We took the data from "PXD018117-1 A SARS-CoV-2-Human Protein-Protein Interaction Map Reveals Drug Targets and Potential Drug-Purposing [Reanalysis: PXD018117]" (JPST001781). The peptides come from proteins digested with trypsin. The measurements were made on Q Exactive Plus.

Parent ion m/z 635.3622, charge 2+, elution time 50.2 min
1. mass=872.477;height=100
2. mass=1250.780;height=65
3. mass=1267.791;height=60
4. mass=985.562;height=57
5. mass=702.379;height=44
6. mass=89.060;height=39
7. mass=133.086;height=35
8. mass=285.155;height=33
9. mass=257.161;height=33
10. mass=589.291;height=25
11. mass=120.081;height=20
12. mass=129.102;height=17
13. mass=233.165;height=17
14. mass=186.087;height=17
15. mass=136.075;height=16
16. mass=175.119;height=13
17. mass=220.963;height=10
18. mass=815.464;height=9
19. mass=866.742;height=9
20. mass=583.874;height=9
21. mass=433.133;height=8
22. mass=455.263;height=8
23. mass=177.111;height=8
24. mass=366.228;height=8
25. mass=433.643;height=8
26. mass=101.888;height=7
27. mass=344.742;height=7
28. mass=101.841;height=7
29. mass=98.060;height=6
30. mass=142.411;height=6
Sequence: AGGVIGILGELDR
Confidence: toss-up, 50%
Also possible: AGGVLGILGELDR (toss-up, 50%)
Measured neutral mass: 1268.710 Da
Peaks accounted for under the best match: y1+ +R (175.119) | y5+ (589.291) | y6+ +L (702.379) | y7+ +I (815.464) | y8+ +G (872.477) | y9+ +I (985.562) | b3+ +AGG (186.087) | b4+ +V (285.155) | b6+ +IG (455.263) | a4+ (257.161)